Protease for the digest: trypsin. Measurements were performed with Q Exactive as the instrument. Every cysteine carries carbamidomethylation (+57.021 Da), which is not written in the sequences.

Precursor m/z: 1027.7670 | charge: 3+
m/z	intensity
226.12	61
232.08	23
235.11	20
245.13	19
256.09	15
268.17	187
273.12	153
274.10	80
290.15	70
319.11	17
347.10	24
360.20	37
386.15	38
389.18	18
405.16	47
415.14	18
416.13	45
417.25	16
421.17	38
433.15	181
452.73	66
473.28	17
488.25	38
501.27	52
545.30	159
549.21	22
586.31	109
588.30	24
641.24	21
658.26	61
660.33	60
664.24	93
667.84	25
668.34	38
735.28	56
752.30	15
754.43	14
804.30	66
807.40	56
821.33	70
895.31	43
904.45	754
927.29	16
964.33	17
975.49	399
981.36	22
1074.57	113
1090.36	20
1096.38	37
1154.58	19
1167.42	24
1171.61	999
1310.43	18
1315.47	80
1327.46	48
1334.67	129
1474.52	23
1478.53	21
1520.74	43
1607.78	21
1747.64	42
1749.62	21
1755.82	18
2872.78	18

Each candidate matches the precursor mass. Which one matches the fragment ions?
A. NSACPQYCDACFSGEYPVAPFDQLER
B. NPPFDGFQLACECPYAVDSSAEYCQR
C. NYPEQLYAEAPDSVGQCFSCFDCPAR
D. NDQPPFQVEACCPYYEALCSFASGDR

Candidate A. b and y ions that find a matching peak: 24 for A, 0 for B, 0 for C and 1 for D.

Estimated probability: 99%
Fragment matches:
y(10) 1171.61
y(7) 904.45
y(8) 975.49
PVA internal 268.17
b(4) 433.15
y(4) 545.30
b(3) 273.12
y(11) 1334.67
y(9) 1074.57
y(10)^2 586.31
PQYCD internal 664.24
SGE internal 274.10
b(7) 821.33
y(7)^2 452.73
b(7)-17 804.30
b(6) 658.26
PQ internal 226.12
y(5) 660.33
PQYCDA internal 735.28
y(6) 807.40
b(11) 1327.46
a(4) 405.16
b(4)-17 416.13
y(13) 1520.74
y(11)^2 M+1 668.34
CPQ internal 386.15
y(8)^2 488.25
FSGE internal 421.17
b(9) 1096.38
y(11)^2 667.84
b(10) 1167.42
CDA internal 347.10
b(12) 1474.52
AC internal 232.08
b(8) 981.36
CPQY internal 549.21
y(14) 1607.78
b(6)-17 641.24
FS internal 235.11
a(3) 245.13
y(10)-17 1154.58
b(11)-17 1310.43
b(4)-18 415.14
PQY internal 389.18
SAC internal 319.11
b(8)-17 964.33
y(3) 417.25
b(3)-17 256.09